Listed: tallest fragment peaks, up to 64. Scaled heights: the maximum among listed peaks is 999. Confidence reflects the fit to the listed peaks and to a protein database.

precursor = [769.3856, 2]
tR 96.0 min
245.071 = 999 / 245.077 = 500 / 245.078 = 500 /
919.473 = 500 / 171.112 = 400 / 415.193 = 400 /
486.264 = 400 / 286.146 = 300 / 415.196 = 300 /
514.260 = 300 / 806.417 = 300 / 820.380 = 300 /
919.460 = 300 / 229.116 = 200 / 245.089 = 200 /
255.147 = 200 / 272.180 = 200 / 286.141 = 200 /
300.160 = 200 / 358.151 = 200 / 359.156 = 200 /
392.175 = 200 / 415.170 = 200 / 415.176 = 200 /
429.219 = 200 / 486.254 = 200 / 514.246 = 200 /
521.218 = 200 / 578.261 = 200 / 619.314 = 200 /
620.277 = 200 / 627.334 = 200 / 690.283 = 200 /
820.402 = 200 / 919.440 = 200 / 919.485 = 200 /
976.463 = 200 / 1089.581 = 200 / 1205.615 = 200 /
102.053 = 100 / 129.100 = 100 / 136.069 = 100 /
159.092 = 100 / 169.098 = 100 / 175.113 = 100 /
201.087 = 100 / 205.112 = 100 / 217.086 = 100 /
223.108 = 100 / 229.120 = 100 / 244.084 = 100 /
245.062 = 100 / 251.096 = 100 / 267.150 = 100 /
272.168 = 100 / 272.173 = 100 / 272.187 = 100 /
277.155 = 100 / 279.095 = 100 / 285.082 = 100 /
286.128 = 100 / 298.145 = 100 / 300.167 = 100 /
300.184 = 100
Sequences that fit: {"WLEDYLVGLDEVS": "toss-up"}
Assignments: b2 = 300.167, b3 = 429.219, b6 = 820.380, b7 = 919.460, b8 = 976.463, b9 = 1089.581, a2 = 272.173, imm. E = 102.053, imm. W = 159.092

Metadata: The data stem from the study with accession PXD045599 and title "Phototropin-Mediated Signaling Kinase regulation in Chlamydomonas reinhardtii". Taxon: Chlamydomonas reinhardtii. Proteins were proteolysed with trypsin. Instrument: TripleTOF 5600.